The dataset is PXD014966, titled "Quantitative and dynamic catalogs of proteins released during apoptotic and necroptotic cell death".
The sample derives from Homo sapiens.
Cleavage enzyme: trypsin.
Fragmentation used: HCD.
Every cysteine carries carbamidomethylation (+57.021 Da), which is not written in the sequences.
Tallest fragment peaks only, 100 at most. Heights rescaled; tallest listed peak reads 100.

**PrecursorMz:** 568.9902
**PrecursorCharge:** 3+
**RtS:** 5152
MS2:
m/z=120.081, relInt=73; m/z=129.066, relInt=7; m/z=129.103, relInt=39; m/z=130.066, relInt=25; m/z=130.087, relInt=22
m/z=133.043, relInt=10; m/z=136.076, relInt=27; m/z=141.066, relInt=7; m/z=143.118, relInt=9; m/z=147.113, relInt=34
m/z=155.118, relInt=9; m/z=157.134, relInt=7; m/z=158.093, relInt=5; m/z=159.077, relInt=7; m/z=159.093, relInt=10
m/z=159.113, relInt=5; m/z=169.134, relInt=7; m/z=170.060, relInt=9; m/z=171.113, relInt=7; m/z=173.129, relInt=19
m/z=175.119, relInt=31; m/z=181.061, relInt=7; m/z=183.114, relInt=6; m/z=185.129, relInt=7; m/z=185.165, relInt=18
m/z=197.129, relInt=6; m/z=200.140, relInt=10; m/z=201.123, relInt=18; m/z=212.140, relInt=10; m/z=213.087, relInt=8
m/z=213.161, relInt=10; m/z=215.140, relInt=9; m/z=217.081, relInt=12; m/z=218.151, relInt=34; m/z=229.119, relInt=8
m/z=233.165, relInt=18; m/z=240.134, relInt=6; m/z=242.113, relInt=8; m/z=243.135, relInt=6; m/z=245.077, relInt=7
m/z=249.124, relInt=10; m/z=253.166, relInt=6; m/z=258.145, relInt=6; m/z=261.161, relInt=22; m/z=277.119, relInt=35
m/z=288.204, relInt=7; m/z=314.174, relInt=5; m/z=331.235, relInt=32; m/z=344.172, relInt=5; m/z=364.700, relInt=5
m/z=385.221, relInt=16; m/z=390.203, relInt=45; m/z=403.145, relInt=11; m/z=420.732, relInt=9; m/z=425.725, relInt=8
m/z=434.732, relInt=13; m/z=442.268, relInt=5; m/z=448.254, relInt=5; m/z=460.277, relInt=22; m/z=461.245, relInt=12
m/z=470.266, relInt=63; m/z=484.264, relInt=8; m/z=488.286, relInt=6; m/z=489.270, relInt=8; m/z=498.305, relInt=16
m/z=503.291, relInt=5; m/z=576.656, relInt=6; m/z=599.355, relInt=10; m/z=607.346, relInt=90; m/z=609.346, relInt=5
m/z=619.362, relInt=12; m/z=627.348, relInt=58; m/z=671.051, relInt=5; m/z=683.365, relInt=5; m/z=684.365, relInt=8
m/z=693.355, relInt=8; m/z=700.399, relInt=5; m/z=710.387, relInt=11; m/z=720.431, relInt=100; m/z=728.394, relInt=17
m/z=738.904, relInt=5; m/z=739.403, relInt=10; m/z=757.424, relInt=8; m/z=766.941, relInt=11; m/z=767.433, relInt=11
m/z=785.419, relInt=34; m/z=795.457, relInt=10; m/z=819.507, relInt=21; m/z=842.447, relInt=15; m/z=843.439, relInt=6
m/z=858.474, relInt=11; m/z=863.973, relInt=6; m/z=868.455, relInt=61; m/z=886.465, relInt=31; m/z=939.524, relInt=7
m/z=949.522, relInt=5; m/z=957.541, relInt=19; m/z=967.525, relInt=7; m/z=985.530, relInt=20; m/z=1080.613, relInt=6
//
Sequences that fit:
#1 IRDLETGTVLFEIAK (confidence 0.99)
Chemical formula: C77H129N19O24
Explained intensity: 69%
Bond coverage: 12 of 14
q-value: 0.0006
Organism: Homo sapiens
Measured neutral mass: 1703.949 Da
Fragment ions:
y6	720.431
y5	607.346
imm(F)	120.081
b8-H2O	868.455
b5	627.348
int LFE	390.203
y1-H2O	129.103
int FE	277.119
y1	147.113
y2	218.151
b7	785.419
y3	331.235
b8	886.465
int LF	261.161
y4	460.277
y1-NH3	130.087
y7	819.507
b9	985.530
a9	957.541
int LF-CO	233.165
int VL-CO	185.165
y2-NH3	201.123
b6	728.394
b3	385.221
b4	498.305
b8-H2O++	434.732
b6-H2O	710.387
a8	858.474
a5	599.355
int VL	213.161
int FE-CO	249.124
y2-H2O	200.140
int LE-CO	215.140
a7	757.424
int VLFE	489.270
b9-H2O++	484.264
int DL	229.119
int IA	185.129
int TG	159.077
int TG-H2O	141.066
b9-H2O	967.525
int IA-CO	157.134
int GTV-H2O	240.134
b10-H2O	1080.613
b2-NH3	253.166
int GTV	258.145
int LE	243.135
a6	700.399
b6++	364.700
y4-H2O	442.268
int LFEI	503.291
b5++	314.174